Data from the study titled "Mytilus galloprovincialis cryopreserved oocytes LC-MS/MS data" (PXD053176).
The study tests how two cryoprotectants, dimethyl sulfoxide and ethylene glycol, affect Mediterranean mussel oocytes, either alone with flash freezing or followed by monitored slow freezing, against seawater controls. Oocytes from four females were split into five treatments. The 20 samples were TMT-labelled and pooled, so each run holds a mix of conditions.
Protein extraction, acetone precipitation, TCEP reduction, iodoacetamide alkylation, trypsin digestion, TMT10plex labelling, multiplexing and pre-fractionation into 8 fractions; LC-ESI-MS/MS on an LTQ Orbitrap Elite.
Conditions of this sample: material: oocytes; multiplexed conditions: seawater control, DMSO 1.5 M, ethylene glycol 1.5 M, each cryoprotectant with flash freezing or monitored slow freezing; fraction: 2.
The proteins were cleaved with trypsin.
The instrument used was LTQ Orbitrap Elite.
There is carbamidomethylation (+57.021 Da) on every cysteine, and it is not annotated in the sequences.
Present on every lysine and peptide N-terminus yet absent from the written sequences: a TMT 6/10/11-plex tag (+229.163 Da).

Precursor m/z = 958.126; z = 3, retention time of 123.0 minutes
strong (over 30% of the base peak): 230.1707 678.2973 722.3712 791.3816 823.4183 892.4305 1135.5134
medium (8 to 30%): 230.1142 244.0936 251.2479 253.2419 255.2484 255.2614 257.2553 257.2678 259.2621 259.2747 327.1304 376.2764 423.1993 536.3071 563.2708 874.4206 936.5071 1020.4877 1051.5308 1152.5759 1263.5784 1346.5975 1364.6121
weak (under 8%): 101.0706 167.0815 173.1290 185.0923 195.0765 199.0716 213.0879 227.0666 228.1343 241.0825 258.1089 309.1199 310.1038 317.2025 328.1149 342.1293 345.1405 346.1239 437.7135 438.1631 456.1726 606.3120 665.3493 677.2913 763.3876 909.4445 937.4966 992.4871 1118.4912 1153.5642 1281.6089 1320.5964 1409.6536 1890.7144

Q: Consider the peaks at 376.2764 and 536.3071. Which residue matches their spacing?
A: The residue mass of cysteine (C) with carbamidomethylation is 160.0306, which matches the gap of 160.0307.

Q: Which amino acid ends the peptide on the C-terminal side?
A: Residue: lysine (K).

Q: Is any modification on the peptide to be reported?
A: No modification to report.

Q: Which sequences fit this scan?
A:
#1 SMDDLTQDQTVQETDITGECK [99%]

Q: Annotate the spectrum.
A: 101.07 = Q immonium | 228.13 = internal VQ | 230.11 = internal TQ | 230.17 = cleaved tag | 244.09 = internal QD | 258.11 = internal QE | 317.20 = b1 | 327.13 = internal TQD-H2O | 328.11 = internal ETD-H2O | 345.14 = internal TQD | 346.12 = internal ETD | 376.28 = y1 | 536.31 = y2 | 563.27 = b3 | 665.35 = y3 | 678.30 = b4 | 722.37 = y4 | 763.39 = a5 | 791.38 = b5 | 823.42 = y5 | 874.42 = b6-H2O | 892.43 = b6 | 936.51 = y6 | 992.49 = a7 | 1020.49 = b7 | 1051.53 = y7 | 1118.49 = b8-NH3 | 1135.51 = b8 | 1152.58 = y8 | 1263.58 = b9 | 1364.61 = b10

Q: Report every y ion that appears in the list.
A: y1, y2, y3, y4, y5, y6, y7 and y8.

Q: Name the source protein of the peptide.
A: Vitellogenin domain-containing protein (MGAL_10B076141, A0A8B6HLJ4), residues 156 to 176 (other genes whose proteins hold it: 1).